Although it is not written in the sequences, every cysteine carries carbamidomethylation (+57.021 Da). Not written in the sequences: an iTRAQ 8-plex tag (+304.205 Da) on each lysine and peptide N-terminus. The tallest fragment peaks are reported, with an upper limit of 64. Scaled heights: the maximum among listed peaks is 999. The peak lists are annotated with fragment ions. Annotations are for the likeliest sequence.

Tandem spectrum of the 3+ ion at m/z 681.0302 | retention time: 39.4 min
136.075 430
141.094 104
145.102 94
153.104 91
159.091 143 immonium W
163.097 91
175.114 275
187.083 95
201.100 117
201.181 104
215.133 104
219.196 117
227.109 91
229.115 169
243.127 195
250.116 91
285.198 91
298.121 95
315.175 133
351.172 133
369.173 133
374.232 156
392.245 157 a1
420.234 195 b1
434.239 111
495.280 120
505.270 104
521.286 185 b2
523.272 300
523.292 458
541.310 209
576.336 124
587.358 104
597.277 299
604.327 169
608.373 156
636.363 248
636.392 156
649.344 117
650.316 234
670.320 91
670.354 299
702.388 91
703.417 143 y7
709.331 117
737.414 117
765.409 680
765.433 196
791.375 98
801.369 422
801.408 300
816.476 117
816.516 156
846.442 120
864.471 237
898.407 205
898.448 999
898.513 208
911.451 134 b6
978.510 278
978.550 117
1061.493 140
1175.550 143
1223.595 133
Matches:
1. DTSTTTWQIVSATVAR, probability 0.90
PTMs: only the fixed ones
Calculated mass: 2040.0794 Da
Precursor error: -5.2 ppm
Intensity explained: 8%
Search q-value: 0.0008
From protein: Titin (TTN, A0ABI8A553)
Taxon: Felis catus
Neutral mass: 2040.069 Da

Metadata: Source organism: Felis catus. Sample conditions: time: 7 days post-infection. Peptides were produced with trypsin as the protease. The instrument used was TripleTOF 5600.